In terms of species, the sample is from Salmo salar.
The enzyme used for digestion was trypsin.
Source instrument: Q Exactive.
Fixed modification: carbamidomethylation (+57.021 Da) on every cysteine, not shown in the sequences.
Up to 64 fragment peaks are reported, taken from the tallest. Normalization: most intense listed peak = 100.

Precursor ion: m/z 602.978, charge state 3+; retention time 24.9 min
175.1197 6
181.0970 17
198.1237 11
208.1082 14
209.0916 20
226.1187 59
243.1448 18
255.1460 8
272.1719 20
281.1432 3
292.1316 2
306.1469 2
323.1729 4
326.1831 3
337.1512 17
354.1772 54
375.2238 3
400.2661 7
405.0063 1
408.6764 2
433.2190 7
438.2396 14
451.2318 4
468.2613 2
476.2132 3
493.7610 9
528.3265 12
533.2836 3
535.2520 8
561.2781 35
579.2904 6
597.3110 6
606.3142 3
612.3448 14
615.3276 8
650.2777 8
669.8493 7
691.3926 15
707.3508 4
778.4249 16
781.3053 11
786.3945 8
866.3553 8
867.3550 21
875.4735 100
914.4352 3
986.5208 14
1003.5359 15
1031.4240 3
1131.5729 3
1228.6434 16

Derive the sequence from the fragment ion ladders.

Taking the precursor at m/z 602.978 with its charge of 3+, we get a neutral mass of 1805.912 Da.

y ladder, starting at 19.018 for water plus a proton, read from the C-terminus:
y1 175.1197: +156.1019 = R
y2 272.1719: +97.0522 = P
y3 400.2661: +128.0942 = K
y4 528.3265: +128.0604 = Q
y5 691.3926: +163.0661 = Y
y6 778.4249: +87.0323 = S
y7 875.4735: +97.0486 = P
y8 1003.5359: +128.0624 = Q
y10 1228.6434: +225.1075 = perhaps P + Q (order unknown)
The gap from the last y ion to the whole peptide (MH+) is 578.28, which corresponds to a gap of unknown composition

The b-ion series, read from the N-terminus, with a start of 1.007 (one proton):
b2 226.1187: +225.1114 = perhaps P + Q (order unknown)
b3 323.1729: +97.0542 = P
b4 451.2318: +128.0589 = Q
b5 579.2904: +128.0586 = Q

Putting the steps together: (225.1114 Da)PQQ(225.1075 Da)QPSYQKPR. This is not a full sequence.

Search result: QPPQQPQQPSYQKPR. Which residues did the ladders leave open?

- QP: calculated 225.111, observed 225.1114
- PQ: calculated 225.111, observed 225.1075
The peptide's calculated mass is 1805.917 Da.

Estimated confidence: 99%
Peak labels: 175.1197 y1, 272.1719 y2, 400.2661 y3, 528.3265 y4, 691.3926 y5, 778.4249 y6, 875.4735 y7, 438.2396 y7^2, 1003.5359 y8, 1228.6434 y10, 226.1187 b2, 323.1729 b3, 451.2318 b4, 579.2904 b5, 255.1460 y2-NH3, 986.5208 y8-NH3, 493.7610 y8-NH3^2, 606.3142 y10-NH3^2, 669.8493 y11-H2O^2, 208.1082 b2-H2O, 209.0916 b2-NH3, 306.1469 b3-NH3, 433.2190 b4-H2O, 561.2781 b5-H2O, 786.3945 b7-H2O, 198.1237 a2, 597.3110 prec-NH3^3, 292.1316 int. YQ, 354.1772 int. PQQ, 476.2132 int. QPSY, 707.3508 int. PQQPQQ